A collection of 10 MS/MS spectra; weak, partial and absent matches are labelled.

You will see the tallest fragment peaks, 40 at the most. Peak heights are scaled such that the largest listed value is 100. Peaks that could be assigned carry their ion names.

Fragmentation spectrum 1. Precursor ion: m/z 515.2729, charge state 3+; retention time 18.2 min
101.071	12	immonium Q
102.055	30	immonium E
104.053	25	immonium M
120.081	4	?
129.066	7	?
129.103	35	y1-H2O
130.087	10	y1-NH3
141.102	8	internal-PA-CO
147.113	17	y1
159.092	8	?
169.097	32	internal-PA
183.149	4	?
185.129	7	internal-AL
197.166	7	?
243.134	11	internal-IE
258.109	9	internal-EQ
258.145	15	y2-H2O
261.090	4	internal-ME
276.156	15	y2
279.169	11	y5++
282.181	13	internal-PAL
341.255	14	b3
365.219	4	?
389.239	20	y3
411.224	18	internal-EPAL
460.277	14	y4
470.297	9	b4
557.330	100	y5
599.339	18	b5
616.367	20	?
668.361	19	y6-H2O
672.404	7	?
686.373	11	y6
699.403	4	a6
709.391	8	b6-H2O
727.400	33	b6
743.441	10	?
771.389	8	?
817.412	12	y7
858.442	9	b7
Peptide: KVIEEQMEPALEK, 99%
PTMs: none
Monoisotopic mass: 1542.7963 Da
Explained intensity: 87%
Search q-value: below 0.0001

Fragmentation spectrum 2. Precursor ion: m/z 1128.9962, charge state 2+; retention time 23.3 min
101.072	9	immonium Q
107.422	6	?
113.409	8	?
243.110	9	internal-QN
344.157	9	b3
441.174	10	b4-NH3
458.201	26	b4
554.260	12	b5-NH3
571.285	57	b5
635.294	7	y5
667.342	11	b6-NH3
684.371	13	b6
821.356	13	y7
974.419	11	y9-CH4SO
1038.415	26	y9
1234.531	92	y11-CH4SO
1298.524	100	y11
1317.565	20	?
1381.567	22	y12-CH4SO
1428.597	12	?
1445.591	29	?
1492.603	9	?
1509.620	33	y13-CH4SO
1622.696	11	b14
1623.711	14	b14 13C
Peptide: NTQNLLQM(ox)PYGC(cam)GEQNM(ox)AR, 90%
PTMs: oxidation on M8, carbamidomethylation on C12 and oxidation on M17
Monoisotopic mass: 2255.9722 Da
Explained intensity: 85%
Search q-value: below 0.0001

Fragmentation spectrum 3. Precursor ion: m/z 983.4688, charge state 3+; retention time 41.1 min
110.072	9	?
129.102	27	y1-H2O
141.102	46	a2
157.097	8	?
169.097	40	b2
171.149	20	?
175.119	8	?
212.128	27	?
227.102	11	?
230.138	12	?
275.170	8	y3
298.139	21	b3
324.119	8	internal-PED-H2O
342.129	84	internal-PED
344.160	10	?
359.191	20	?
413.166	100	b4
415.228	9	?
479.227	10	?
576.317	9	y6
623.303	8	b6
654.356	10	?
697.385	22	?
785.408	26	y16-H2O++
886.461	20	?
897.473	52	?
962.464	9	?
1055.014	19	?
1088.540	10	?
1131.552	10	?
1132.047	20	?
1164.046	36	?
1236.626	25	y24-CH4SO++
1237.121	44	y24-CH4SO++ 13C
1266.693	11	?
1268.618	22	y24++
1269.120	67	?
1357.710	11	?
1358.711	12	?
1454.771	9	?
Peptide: APEDPLSM(ox)SC(cam)TRPPSAPNYLTAIGMGAK, 35% or APEDPLSMSC(cam)TRPPSAPNYLTAIGM(ox)GAK, 25% or other, 40%
Same sequence; the site is what is uncertain.

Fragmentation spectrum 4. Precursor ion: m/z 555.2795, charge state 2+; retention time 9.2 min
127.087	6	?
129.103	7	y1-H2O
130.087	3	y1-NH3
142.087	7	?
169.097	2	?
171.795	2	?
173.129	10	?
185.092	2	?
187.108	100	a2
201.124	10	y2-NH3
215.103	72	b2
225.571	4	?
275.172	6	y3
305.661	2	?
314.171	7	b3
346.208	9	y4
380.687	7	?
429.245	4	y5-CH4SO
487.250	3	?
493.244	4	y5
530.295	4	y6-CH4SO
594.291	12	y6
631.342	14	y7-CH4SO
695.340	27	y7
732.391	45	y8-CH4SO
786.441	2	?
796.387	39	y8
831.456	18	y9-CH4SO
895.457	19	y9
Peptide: DVVTTTM(ox)AGAK, 99%
PTMs: oxidation on M7
Monoisotopic mass: 1108.5434 Da
Explained intensity: 89%
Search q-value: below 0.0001

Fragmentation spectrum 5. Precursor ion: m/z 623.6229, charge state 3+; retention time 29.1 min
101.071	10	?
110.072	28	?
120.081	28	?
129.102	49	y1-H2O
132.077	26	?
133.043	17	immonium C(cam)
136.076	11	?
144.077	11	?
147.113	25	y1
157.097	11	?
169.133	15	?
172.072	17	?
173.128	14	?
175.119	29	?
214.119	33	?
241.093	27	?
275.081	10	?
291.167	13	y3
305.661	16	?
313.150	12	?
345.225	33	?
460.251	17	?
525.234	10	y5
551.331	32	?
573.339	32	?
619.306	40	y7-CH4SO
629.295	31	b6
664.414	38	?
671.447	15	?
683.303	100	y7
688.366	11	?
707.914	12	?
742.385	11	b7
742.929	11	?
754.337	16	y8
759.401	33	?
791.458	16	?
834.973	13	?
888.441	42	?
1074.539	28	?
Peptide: LGPVDM(ox)LVNC(cam)AGTSM(ox)SGK, 90%
PTMs: oxidation on M6, carbamidomethylation on C10 and oxidation on M15
Monoisotopic mass: 1867.8478 Da
Explained intensity: 33%
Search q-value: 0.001

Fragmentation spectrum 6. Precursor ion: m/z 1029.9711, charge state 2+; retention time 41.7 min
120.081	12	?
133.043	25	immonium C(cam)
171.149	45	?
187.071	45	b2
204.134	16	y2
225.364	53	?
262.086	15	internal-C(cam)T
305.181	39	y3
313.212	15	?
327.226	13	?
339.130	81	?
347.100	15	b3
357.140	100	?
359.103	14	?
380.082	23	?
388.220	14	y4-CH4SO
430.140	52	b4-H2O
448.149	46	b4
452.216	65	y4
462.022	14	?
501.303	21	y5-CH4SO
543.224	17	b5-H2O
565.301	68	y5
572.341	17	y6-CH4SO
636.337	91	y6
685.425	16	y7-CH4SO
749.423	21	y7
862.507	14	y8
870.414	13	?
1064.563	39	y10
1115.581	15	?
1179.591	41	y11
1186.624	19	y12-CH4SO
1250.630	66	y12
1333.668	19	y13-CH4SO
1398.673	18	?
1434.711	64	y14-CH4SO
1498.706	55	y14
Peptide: ADC(cam)TITM(ox)ADSDLLALM(ox)TGK, 99%
PTMs: carbamidomethylation on C3, oxidation on M7 and oxidation on M16
Monoisotopic mass: 2057.9319 Da
Explained intensity: 68%
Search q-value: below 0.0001

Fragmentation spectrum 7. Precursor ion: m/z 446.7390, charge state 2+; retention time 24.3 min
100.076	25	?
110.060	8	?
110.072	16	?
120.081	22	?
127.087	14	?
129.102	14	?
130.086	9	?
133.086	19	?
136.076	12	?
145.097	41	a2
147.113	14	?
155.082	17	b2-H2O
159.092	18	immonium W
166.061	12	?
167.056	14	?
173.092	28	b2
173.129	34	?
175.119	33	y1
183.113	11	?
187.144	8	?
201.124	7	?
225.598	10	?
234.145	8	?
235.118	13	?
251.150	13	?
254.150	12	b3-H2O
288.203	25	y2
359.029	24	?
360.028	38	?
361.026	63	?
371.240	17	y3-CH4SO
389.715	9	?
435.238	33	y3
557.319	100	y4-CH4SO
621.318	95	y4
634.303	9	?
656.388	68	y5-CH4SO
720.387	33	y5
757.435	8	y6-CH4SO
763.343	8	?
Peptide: ATVWM(ox)LR, 99%
PTMs: oxidation on M5
Monoisotopic mass: 891.4637 Da
Explained intensity: 55%
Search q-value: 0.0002

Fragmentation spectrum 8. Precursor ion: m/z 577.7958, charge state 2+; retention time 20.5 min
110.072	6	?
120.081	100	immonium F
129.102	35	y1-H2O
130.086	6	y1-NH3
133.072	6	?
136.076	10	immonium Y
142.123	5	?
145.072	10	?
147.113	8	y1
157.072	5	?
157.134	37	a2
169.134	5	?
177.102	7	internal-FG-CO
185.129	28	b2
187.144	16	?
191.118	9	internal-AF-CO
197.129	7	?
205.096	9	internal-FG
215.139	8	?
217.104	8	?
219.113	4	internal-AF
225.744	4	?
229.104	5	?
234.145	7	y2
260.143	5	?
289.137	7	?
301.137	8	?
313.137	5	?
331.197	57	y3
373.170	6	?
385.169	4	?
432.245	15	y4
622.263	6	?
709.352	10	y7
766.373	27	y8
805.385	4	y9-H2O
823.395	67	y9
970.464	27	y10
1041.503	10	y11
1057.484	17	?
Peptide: LAFGGGGYTPSK, 99%
PTMs: none
Monoisotopic mass: 1153.5768 Da
Explained intensity: 77%
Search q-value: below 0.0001

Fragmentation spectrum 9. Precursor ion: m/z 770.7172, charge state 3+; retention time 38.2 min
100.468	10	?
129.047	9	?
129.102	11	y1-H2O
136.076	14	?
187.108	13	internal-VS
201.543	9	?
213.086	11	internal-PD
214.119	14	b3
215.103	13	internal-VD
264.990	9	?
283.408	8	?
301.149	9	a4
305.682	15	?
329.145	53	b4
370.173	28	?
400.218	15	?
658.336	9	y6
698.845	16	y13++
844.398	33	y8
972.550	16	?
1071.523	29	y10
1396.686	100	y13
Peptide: GGVDVSGGVSVPDINLGEGHMSVK, 90%
PTMs: none
Monoisotopic mass: 2309.1322 Da
Explained intensity: 70%
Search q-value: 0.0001

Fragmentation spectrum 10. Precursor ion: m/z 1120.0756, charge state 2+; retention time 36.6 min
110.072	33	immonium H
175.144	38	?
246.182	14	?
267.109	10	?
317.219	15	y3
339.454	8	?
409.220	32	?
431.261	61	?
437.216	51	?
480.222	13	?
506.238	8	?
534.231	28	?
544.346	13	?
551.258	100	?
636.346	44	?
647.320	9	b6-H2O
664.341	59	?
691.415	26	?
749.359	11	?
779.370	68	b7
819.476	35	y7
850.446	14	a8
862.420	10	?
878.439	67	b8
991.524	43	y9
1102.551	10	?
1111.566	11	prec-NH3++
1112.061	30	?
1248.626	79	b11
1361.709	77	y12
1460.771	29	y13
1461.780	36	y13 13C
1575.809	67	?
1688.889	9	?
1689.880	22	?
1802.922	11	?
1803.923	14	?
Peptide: NKDGHINVQELGDVM(ox)KQLGK, 90%
PTMs: oxidation on M15
Monoisotopic mass: 2238.1427 Da
Explained intensity: 43%
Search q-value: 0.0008

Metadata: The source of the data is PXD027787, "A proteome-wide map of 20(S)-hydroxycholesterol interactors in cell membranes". Organism: Mus musculus. The sample: strain: NIH3T3; material: cell lysate; extract: biotinylated 20(S)-hydroxycholesterol probe pulldown. The digestion used trypsin. Fragmentation: HCD.